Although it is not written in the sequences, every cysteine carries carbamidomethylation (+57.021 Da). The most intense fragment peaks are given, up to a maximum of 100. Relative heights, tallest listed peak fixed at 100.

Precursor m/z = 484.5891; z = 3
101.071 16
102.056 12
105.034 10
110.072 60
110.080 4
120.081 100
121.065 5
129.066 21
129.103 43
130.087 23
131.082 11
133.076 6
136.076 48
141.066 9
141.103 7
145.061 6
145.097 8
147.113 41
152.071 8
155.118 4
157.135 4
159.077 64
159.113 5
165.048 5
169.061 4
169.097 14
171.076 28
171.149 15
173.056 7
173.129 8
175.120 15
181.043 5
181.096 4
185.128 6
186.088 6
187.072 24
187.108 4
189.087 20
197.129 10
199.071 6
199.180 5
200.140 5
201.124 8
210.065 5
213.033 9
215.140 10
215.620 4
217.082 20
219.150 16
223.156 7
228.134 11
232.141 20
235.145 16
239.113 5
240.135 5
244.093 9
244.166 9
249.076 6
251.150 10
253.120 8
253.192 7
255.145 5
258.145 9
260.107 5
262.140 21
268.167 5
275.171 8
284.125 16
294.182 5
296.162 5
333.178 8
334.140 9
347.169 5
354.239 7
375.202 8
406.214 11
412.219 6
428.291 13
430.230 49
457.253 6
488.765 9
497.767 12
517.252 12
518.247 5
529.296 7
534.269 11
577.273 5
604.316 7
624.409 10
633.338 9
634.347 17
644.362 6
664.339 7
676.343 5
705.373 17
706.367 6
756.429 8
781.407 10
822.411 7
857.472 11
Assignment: TDGALHTVQVPADK
Certainty: very strong
Mods: none | Formula: C62H102N18O22 | Intensity explained: 31% | Bonds covered: 9 of 13 | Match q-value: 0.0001 | Organism: Caenorhabditis elegans | Observed mass: 1450.745 Da | Order not fixed by the main ion series: T1-D2, G3-L5, V8-Q9
Peak labels: y1+ 147.113, y2+ 262.140, y3+ 333.178, y4+ 430.230, y4++ 215.620, y5+ 529.296, y7+ 756.429, y8+ 857.472, y9++ 497.767, b2+ 217.082, y1-H2O+ 129.103, y1-NH3+ 130.087, y4-H2O+ 412.219, y9-H2O++ 488.765, b2-H2O+ 199.071, b6-H2O+ 577.273, a2+ 189.087, DGA internal 244.093, VPA internal 268.167, PAD internal 284.125, Imm-Q 101.071, Imm-H 110.072
Likely interfering peptide: DAFVQMQK [z=2] - b2+ 187.072, y2+ 275.171, b3+ 334.140, y3+ 406.214, y4+ 534.269, y5+ 633.338

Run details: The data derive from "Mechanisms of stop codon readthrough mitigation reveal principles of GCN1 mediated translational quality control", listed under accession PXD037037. The study covers Caenorhabditis elegans and Homo sapiens. Proteolysis: trypsin. Fragment spectra were generated by HCD and measured on Q Exactive HF.